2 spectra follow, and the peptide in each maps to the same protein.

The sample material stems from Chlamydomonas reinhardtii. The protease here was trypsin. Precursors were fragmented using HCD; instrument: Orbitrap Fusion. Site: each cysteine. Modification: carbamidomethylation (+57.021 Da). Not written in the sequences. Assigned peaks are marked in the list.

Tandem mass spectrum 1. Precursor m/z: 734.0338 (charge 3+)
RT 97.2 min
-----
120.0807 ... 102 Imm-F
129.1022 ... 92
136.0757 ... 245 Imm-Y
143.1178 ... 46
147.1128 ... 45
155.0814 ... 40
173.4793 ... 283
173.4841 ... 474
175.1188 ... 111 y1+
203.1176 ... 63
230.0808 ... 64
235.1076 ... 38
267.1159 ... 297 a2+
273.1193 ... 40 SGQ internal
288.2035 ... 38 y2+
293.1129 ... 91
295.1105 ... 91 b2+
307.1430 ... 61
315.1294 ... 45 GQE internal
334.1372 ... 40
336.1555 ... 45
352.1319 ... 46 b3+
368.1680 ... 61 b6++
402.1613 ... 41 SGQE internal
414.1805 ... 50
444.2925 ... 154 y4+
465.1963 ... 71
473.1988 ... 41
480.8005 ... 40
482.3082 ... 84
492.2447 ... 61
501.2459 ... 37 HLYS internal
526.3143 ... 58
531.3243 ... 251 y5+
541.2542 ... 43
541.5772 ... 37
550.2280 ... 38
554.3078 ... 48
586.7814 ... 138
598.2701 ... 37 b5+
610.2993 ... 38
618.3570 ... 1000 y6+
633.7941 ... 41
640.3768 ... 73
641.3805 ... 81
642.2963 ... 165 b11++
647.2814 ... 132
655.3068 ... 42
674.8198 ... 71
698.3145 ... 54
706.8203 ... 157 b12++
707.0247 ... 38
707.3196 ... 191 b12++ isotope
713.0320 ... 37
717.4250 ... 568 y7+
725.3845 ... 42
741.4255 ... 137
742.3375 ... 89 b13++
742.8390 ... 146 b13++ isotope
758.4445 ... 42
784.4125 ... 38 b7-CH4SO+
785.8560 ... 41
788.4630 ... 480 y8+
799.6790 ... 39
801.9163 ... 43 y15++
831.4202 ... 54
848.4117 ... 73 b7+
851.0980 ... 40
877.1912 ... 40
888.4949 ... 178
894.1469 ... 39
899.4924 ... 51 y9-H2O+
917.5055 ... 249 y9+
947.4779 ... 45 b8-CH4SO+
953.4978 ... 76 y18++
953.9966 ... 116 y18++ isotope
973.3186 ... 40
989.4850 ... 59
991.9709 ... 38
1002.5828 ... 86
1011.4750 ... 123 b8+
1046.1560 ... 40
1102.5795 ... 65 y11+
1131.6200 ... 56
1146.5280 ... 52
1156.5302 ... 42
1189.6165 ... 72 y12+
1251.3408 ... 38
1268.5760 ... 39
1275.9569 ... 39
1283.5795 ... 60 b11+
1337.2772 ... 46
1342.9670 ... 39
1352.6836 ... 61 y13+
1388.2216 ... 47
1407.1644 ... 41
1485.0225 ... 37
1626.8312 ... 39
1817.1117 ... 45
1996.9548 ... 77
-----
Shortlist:
- M(+15.99)FGFVHLYSGQEAVSSGVIR (confident)
Probable second peptide in the scan: TAYELFTGTPLPR (2+), giving 336.1555 -> b3+, 465.1963 -> b4+, 482.3082 -> y4+, 640.3768 -> y6+, 741.4255 -> y7+, 888.4949 -> y8+

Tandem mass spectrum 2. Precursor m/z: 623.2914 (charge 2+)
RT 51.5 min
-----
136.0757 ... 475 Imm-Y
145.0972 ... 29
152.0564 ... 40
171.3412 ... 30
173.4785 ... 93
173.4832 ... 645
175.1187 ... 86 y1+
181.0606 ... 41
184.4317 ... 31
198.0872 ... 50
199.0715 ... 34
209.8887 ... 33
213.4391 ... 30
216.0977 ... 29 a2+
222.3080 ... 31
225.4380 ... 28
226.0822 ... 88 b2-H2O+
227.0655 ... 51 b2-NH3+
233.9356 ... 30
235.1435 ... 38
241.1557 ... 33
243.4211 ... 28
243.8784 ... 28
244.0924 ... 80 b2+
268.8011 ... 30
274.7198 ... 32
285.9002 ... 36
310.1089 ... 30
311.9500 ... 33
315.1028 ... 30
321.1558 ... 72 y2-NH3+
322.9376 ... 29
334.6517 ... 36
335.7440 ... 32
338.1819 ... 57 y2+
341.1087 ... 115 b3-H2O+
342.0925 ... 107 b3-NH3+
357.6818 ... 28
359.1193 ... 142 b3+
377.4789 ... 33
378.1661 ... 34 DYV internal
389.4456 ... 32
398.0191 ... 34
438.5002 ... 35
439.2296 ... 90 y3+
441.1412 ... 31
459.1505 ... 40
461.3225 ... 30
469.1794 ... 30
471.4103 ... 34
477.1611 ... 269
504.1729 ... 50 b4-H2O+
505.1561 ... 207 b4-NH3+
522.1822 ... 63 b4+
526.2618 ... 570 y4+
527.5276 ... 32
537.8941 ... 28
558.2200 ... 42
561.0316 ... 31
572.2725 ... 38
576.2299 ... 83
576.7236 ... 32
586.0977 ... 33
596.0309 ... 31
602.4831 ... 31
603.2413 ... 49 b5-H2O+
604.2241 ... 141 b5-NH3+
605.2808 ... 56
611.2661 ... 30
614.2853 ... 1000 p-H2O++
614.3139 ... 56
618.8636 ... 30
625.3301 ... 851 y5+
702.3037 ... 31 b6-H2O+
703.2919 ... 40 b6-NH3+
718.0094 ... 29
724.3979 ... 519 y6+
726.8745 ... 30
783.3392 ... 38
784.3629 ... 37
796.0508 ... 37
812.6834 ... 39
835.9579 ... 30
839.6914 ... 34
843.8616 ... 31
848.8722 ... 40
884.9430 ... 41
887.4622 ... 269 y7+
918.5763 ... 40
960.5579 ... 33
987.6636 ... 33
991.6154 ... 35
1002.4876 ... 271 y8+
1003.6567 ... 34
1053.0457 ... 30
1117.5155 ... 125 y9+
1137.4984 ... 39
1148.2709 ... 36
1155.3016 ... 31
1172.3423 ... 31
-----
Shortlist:
- QDDYVVSTYR (confident)

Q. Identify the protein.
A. Pyruvate dehydrogenase E1 component subunit alpha (CHLRE_02g099850v5, A0A2K3E272).

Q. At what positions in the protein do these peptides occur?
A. MFGFVHLYSGQEAVSSGVIR (140-159), QDDYVVSTYR (163-172).

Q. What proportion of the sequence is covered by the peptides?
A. 30 out of 466 residues (6%).